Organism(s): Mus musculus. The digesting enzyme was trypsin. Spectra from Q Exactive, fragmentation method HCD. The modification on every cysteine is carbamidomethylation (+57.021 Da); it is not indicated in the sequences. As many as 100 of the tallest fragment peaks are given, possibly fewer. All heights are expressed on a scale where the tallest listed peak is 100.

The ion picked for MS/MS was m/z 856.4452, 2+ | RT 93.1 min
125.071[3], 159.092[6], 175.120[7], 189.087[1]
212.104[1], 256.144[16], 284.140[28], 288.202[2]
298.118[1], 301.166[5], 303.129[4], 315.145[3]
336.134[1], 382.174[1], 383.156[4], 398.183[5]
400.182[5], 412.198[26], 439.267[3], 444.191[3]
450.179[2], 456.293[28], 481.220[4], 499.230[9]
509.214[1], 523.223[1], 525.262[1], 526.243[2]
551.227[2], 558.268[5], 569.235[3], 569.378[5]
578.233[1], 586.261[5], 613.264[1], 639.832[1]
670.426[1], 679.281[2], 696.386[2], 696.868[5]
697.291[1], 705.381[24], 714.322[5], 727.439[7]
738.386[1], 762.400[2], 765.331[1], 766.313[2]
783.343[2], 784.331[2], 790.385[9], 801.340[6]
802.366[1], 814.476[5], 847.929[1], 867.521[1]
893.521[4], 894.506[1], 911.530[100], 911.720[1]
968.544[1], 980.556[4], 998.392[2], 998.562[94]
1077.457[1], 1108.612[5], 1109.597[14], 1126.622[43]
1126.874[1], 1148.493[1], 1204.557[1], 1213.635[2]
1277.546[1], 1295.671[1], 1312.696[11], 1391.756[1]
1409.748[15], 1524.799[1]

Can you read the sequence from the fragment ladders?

Neutral mass 1710.876 Da (precursor m/z 856.4452, 2+).

Start at 19.018 (water plus a proton) and follow the y series from the C-terminus:
y1 175.120: +156.102 = R
y2 288.202: +113.082 = L/I
y4 456.293: +168.091 = a gap that fits A + P (order open)
y5 569.378: +113.085 = L/I
y6 670.426: +101.048 = T
y7 727.439: +57.013 = G
y8 814.476: +87.037 = S
y9 911.530: +97.054 = P
y10 998.562: +87.032 = S
y11 1126.622: +128.060 = Q
y12 1312.696: +186.074 = W
y13 1409.748: +97.052 = P
Mass difference, last y ion to MH+: 302.14 = a stretch of undetermined residues

b series, read from the N-terminus, beginning at a proton (1.007):
b2 189.087: +188.080 = a gap that fits G + M, or S + T (order open)
b3 303.129: +114.042 = N
b4 400.182: +97.053 = P
b5 586.261: +186.079 = W
b6 714.322: +128.061 = Q
b7 801.340: +87.018 = S

These steps get as far as <gap 188.080>NPWQSPSGTL<gap 168.091>LR, leaving the gaps open. L = Leu or Ile.

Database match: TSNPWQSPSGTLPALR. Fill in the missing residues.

188.080: TS, 188.080 by calculation
168.091: PA, 168.090 by calculation
Calculated mass 1710.869 Da; observed 1710.876 Da.

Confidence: high, 99%
Peak labels: y1 +R = 175.120, y2 +L = 288.202, y4 +PA = 456.293, y5 +L = 569.378, y6 +T = 670.426, y7 +G = 727.439, y8 +S = 814.476, y9 +P = 911.530, y10 +S = 998.562, y11 +Q = 1126.622, y12 +W = 1312.696, y13 +P = 1409.748, y13 2+ = 705.381, y14 2+ +N = 762.400, b2 +TS = 189.087, b3 +N = 303.129, b4 +P = 400.182, b5 +W = 586.261, b6 +Q = 714.322, b7 +S = 801.340, y4-NH3 = 439.267, y9-H2O = 893.521, y9-NH3 = 894.506, y10-H2O = 980.556, y11-H2O = 1108.612, y11-NH3 = 1109.597, y12-NH3 = 1295.671, y13-H2O = 1391.756, y13-NH3 2+ = 696.868, b4-H2O = 382.174, b4-NH3 = 383.156, b5-NH3 = 569.235, b6-NH3 = 697.291, b7-H2O = 783.343, b7-NH3 = 784.331, a5 = 558.268, precursor-NH3 2+ = 847.929, internal NP = 212.104, internal PW-CO = 256.144, internal PW = 284.140, internal WQ = 315.145, internal NPW = 398.183, internal PWQ = 412.198, internal PWQS = 499.230, internal NPWQ = 526.243, immonium W = 159.092